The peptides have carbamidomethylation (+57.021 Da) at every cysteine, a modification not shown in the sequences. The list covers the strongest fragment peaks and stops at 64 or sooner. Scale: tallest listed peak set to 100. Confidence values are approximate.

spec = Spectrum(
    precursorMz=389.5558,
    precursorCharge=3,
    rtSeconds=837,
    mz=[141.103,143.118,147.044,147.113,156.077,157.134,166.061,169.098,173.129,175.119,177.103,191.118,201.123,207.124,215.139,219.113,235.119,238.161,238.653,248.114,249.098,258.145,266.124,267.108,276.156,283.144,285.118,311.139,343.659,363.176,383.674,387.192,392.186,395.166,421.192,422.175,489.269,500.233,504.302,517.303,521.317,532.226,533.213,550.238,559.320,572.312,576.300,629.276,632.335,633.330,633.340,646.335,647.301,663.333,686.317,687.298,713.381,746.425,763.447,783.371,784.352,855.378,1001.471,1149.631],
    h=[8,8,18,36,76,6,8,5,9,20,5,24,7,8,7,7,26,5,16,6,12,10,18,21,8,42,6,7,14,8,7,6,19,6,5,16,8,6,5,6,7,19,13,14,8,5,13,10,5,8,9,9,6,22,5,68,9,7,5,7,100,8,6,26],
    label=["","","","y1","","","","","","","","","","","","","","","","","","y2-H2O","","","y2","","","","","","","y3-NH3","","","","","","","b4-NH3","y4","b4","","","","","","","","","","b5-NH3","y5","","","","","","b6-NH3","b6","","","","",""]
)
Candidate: QK(me)LHELQEK (35%)
Precursor neutral mass: 1165.646 Da

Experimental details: The sample was obtained from Homo sapiens. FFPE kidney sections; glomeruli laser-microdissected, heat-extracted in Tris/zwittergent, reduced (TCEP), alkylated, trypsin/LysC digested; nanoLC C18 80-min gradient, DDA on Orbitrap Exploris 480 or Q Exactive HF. Conditions of this sample: material: laser-microdissected glomeruli (FFPE kidney biopsy); clinical group: C3 glomerulonephritis. Proteolysis was carried out with trypsin.